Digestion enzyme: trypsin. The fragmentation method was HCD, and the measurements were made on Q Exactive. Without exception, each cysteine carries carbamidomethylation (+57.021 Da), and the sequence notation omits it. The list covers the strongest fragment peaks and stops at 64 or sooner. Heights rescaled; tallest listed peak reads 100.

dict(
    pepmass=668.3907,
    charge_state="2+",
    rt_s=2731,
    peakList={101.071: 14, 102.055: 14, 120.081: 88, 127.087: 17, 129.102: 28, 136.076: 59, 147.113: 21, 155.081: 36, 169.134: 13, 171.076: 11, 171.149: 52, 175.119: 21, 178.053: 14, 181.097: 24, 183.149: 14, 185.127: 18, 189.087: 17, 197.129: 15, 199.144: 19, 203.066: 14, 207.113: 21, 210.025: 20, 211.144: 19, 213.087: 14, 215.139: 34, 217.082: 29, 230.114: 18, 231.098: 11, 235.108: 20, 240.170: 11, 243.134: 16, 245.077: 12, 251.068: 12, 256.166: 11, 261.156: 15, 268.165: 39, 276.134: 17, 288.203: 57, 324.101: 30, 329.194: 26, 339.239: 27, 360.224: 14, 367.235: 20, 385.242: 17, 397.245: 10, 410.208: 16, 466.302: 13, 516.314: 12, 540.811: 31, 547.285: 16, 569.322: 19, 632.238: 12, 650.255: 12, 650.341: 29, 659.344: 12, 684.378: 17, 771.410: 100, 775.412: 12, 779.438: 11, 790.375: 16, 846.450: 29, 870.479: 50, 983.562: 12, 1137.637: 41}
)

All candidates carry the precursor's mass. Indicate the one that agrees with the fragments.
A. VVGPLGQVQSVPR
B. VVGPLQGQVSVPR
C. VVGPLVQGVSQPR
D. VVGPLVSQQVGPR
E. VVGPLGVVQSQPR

Choice D, VVGPLVSQQVGPR.

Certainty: high, 99%
Assignments: 175.119 y1, 329.194 y3, 684.378 y6, 771.410 y7, 870.479 y8, 983.562 y9, 540.811 y10(2+), 1137.637 y11, 569.322 y11(2+), 199.144 b2, 256.166 b3, 466.302 b5, 171.149 a2, 268.165 internal GPL, 367.235 internal VGPL, 397.245 internal PLVS, 101.071 imm. Q